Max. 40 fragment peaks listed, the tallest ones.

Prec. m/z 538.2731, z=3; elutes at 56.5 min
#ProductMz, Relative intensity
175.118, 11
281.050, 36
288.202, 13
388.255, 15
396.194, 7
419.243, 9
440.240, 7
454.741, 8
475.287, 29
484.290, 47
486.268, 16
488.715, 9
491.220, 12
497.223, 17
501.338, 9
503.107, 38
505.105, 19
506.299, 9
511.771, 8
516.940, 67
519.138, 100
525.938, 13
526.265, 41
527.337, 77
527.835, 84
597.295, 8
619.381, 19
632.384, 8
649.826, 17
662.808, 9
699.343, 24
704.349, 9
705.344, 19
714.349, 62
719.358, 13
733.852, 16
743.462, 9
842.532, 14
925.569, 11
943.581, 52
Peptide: GKQ[Deamidated]FEKM[Oxidation]DMLGLAK
ID confidence: good, 95%
Error: -1.6 ppm
Explained intensity: 23%
Backbone bonds with an ion: 7 of 13
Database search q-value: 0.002
Neutral mass: 1611.797 Da
What each peak is:
* 388.255 = y4+
* 491.220 = b8++
* 501.338 = y5+
* 511.771 = y9++
* 516.940 = precursor-CH4SO+++
* 632.384 = y6+
* 649.826 = y11++
* 705.344 = y12-H2O++
* 714.349 = y12++
* 733.852 = b13++

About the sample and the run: Sample conditions: organism: acid mine drainage microbial community; material: biofilm; time: time point 0; setting: laboratory bioreactor, 40 °C, aerobic. Proteolytic enzyme: trypsin. MS2 spectra: CID, acquired on LTQ Orbitrap Velos.